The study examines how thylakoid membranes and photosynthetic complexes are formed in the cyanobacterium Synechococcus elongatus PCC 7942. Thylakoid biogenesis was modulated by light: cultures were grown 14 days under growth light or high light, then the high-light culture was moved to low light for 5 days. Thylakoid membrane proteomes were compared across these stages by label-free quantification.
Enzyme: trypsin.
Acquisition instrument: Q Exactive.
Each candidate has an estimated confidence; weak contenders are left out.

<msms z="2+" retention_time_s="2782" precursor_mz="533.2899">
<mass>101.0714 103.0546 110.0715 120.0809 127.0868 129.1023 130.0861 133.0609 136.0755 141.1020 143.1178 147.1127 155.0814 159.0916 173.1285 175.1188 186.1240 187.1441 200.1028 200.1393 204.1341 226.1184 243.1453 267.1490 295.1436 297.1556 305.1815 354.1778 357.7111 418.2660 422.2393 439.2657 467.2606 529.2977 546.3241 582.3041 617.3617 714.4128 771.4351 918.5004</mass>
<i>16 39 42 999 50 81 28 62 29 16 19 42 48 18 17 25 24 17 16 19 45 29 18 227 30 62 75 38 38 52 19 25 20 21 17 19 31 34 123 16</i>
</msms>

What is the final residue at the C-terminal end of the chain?
It is lysine (K).

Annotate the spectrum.
  101.0714 immonium Q
  120.0809 immonium F
  127.0868 int. GP-CO
  129.1023 y1-H2O
  130.0861 y1-NH3
  147.1127 y1
  155.0814 int. GP
  186.1240 y2-H2O
  200.1028 int. AQ
  204.1341 y2
  226.1184 int. GPA
  267.1490 a2
  295.1436 b2
  297.1556 int. PAQ
  305.1815 y3
  354.1778 int. GPAQ
  357.7111 y7²⁺
  418.2660 y4
  529.2977 y5-NH3
  546.3241 y5
  617.3617 y6
  714.4128 y7
  771.4351 y8
  918.5004 y9

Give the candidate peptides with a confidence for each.
1. FFGPAQITGK (99%)